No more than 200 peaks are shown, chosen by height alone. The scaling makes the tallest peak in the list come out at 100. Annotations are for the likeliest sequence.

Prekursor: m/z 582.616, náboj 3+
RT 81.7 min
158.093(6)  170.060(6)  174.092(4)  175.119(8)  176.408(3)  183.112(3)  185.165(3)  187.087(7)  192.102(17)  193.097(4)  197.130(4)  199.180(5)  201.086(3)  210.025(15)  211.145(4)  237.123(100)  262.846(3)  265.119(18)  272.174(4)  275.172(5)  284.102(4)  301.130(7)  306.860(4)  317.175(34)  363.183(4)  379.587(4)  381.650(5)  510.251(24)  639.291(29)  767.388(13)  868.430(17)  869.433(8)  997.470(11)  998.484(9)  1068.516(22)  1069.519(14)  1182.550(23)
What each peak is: 175.119 [y1]; 363.183 [y3]; 510.251 [y4]; 639.291 [y5]; 767.388 [y6]; 868.430 [y7]; 997.470 [y8]; 1068.516 [y9]; 1182.550 [y10]; 265.119 [b2]; 158.093 [y1-NH3]; 237.123 [a2]; 201.086 [int(AE)]; 301.130 [int(WN)]; 869.433 [y7 isotope]; 1069.519 [y9 isotope]
Peptide candidates:
- TYLWNAETKEFMGR: 99%
Formula: C79H116N20O23S
Share of listed intensity explained: 67%
Backbone bonds with an ion: 10 of 13
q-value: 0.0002
Neutral mass: 1744.826 Da

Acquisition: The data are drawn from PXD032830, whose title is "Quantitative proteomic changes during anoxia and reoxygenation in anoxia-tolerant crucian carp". Tissue lysis, acetone precipitation, reduction and alkylation, trypsin digestion, ZipTip C18 cleanup; nano-LC on a 50 cm PepMap C18 column with a Q Exactive, data-dependent top-10 HCD, label-free quantification. Experimental condition: organism: Carassius carassius. Proteins were cut into peptides with trypsin. Spectra from Q Exactive.